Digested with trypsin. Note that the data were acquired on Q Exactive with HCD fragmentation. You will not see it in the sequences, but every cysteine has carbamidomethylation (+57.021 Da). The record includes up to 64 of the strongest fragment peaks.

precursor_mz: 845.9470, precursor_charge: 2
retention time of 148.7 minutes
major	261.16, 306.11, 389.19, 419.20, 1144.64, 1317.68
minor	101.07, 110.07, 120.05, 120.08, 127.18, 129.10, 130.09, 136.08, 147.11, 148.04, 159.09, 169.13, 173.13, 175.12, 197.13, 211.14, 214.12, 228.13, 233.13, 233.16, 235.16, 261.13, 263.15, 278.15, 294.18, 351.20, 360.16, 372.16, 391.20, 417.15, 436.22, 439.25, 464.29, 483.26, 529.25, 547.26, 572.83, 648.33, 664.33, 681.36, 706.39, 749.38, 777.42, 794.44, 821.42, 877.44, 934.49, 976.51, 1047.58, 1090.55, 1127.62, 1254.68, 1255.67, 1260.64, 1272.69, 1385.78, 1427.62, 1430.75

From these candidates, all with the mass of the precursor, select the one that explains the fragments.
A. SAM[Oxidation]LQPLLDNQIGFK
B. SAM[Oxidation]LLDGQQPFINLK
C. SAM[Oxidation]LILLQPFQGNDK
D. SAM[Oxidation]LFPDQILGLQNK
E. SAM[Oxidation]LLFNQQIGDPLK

A, i.e. SAM[Oxidation]LQPLLDNQIGFK. b and y ion matches: 15 for A, 5 for B, 5 for C, 7 for D and 5 for E.

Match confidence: 99%
Peak annotations: {"y10": 1144.64, "b3": 306.11, "b4": 419.20, "int M[Oxidation]LQ": 389.19, "y11-17": 1255.67, "y7": 821.42, "imm. F": 120.08, "b5": 547.26, "b5-64": 483.26, "y6": 706.39, "int M[Oxidation]L": 261.13, "y8": 934.49, "y3": 351.20, "y12": 1385.78, "y10-17": 1127.62, "y1": 147.11, "a4": 391.20, "int M[Oxidation]L-28": 233.13, "int PLLDNQ": 681.36, "y1-18": 129.10, "imm. Q": 101.07, "y11": 1272.69, "b5-18": 529.25, "y4": 464.29, "y11-18": 1254.68, "y9": 1047.58, "y1-17": 130.09, "int PLLD": 439.25, "y10^2": 572.83, "int PL": 211.14, "y2": 294.18}